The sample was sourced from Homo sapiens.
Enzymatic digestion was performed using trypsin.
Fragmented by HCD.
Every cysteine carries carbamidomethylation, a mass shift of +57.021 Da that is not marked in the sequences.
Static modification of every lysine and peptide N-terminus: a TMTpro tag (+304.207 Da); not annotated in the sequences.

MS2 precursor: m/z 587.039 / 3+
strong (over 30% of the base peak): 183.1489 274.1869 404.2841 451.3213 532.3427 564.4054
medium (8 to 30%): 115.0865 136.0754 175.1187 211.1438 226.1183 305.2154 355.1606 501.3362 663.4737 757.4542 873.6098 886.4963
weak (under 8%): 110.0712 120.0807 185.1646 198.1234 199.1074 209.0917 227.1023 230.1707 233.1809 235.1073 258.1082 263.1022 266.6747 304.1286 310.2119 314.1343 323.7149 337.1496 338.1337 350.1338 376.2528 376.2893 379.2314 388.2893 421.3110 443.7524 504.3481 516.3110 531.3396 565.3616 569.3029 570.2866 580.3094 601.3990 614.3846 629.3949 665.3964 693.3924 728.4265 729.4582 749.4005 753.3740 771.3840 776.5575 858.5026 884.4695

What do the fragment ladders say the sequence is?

Since the precursor at m/z 587.039 has charge 3+, its neutral mass is 1758.095 Da.

y ladder, read from the C-terminal end, beginning with water plus a proton (19.018):
y1 451.3213: +432.3035 = K(+304.21)
y2 564.4054: +113.0841 = L/I
y3 663.4737: +99.0683 = V
y4 776.5575: +113.0838 = L/I
y5 873.6098: +97.0523 = P
Last y ion to MH+: 885.49 = an unread stretch

The b series goes from the N-terminus, and its starting value is a proton (1.007):
b1 404.2841: +403.2768 = V with the terminal +304.21
b2 532.3427: +128.0586 = Q
b3 629.3949: +97.0522 = P
b4 757.4542: +128.0593 = Q
b5 886.4963: +129.0421 = E

Peptide: VQPQEPLVLK | calculated mass: 1758.090 Da. The masses do not tell L from I, so that choice is not read from the ladders.

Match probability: 0.99
Fragment matches:
- 451.32: y_1
- 564.41: y_2
- 663.47: y_3
- 776.56: y_4
- 873.61: y_5
- 614.38: y_8++
- 404.28: b_1
- 532.34: b_2
- 629.39: b_3
- 757.45: b_4
- 886.50: b_5
- 376.29: a_1
- 504.35: a_2
- 601.40: a_3
- 729.46: a_4
- 858.50: a_5
- 183.15: int PL-CO
- 198.12: int QP-CO
- 199.11: int EP-CO
- 209.09: int EP-H2O
- 211.14: int PL
- 226.12: int QP
- 227.10: int EP
- 258.11: int QE
- 310.21: int PLV
- 337.15: int PQE-H2O
- 355.16: int PQE
- 305.22: cleaved tag